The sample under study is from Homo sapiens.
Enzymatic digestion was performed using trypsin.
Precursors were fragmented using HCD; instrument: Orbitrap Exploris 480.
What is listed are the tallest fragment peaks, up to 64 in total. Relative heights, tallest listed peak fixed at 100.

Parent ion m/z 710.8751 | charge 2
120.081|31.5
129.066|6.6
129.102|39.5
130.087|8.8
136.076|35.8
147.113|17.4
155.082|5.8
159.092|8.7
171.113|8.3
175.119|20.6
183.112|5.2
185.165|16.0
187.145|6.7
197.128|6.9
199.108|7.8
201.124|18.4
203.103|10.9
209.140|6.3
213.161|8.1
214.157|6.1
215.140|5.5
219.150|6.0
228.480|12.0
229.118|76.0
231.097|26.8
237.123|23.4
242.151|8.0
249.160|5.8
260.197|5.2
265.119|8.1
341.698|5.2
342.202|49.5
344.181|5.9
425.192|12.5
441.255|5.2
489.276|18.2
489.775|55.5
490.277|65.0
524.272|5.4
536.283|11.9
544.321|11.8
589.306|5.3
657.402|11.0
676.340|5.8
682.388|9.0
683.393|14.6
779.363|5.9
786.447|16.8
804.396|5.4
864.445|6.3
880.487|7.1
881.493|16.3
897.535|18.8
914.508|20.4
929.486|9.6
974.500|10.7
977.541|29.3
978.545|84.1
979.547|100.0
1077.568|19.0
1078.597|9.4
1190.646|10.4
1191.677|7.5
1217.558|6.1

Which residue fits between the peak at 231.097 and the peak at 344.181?
Gap of 113.084 observed, consistent with residue mass 113.084 for leucine or isoleucine (L/I).

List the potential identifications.
TELYQELGLQAR
Conf.: 0.99

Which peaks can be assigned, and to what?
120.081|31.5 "?"
129.066|6.6 "?"
129.102|39.5 "?"
130.087|8.8 "?"
136.076|35.8 "imm. Y"
147.113|17.4 "?"
155.082|5.8 "?"
159.092|8.7 "?"
171.113|8.3 "?"
175.119|20.6 "y1+"
183.112|5.2 "?"
185.165|16.0 "?"
187.145|6.7 "?"
197.128|6.9 "?"
199.108|7.8 "?"
201.124|18.4 "?"
203.103|10.9 "a2+"
209.140|6.3 "?"
213.161|8.1 "?"
214.157|6.1 "?"
215.140|5.5 "?"
219.150|6.0 "?"
228.480|12.0 "?"
229.118|76.0 "?"
231.097|26.8 "b2+"
237.123|23.4 "?"
242.151|8.0 "?"
249.160|5.8 "?"
260.197|5.2 "?"
265.119|8.1 "?"
341.698|5.2 "?"
342.202|49.5 "?"
344.181|5.9 "b3+"
425.192|12.5 "?"
441.255|5.2 "?"
489.276|18.2 "?"
489.775|55.5 "?"
490.277|65.0 "?"
524.272|5.4 "?"
536.283|11.9 "?"
544.321|11.8 "y5+"
589.306|5.3 "?"
657.402|11.0 "y6+"
676.340|5.8 "?"
682.388|9.0 "?"
683.393|14.6 "?"
779.363|5.9 "?"
786.447|16.8 "y7+"
804.396|5.4 "?"
864.445|6.3 "?"
880.487|7.1 "?"
881.493|16.3 "?"
897.535|18.8 "?"
914.508|20.4 "y8+"
929.486|9.6 "?"
974.500|10.7 "?"
977.541|29.3 "?"
978.545|84.1 "?"
979.547|100.0 "?"
1077.568|19.0 "y9+"
1078.597|9.4 "?"
1190.646|10.4 "y10+"
1191.677|7.5 "?"
1217.558|6.1 "?"
Apparently also in the isolation window: VELVPPTPAEIPR/2 at m/z 709.41, with b2+ 229.118, b3+ 342.202, y6+ 682.388, y8+ 880.487, y9+ 977.541